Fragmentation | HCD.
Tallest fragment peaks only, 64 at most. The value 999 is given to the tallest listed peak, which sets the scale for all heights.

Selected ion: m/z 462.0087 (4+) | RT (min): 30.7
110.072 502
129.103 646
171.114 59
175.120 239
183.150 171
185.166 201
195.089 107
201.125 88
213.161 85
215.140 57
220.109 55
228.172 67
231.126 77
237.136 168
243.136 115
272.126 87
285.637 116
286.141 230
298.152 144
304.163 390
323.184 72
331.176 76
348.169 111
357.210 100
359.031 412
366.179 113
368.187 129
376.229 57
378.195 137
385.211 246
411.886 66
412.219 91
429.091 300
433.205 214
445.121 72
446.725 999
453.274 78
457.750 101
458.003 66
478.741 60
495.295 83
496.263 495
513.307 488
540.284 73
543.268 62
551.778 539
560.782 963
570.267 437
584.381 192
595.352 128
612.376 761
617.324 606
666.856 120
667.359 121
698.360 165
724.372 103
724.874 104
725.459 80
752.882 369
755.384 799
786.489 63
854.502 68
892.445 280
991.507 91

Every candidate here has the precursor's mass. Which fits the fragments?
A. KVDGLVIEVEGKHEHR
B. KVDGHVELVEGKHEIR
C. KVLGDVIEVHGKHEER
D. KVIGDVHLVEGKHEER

C, i.e. KVLGDVIEVHGKHEER.

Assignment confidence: near certain
Identified fragments: y7^2 at 446.725; y9^2 at 560.782; y6 at 755.384; b6 at 612.376; y10^2 at 617.324; y9-H2O^2 at 551.778; Imm-H at 110.072; y8^2 at 496.263; b5 at 513.307; y4 at 570.267; y2 at 304.163; y13^2 at 752.882; y7 at 892.445; int VLGD at 385.211; y1 at 175.120; int LGD at 286.141; y3 at 433.205; int VL-CO at 185.166; a6 at 584.381; int VH at 237.136; y5 at 698.360; y7^3 at 298.152; y6^2 at 378.195; b6-NH3 at 595.352; y11^2 isotope at 667.359; y11^2 at 666.856; y4^2 at 285.637; int IE at 243.136; int EVH at 366.179; int EVH-H2O at 348.169; int HG at 195.089; y12^2 isotope at 724.874; y12^2 at 724.372; precursor-NH3^4 at 457.750; y10^3 isotope at 412.219; y8 at 991.507; int GDV at 272.126; int VL at 213.161; b5-H2O at 495.295; b7 at 725.459; y8^3 at 331.176; int HGK at 323.184; b8 at 854.502; b2 at 228.172; precursor-NH3^4 isotope at 458.003; y10^3 at 411.886; int LG at 171.114; int IE-CO at 215.140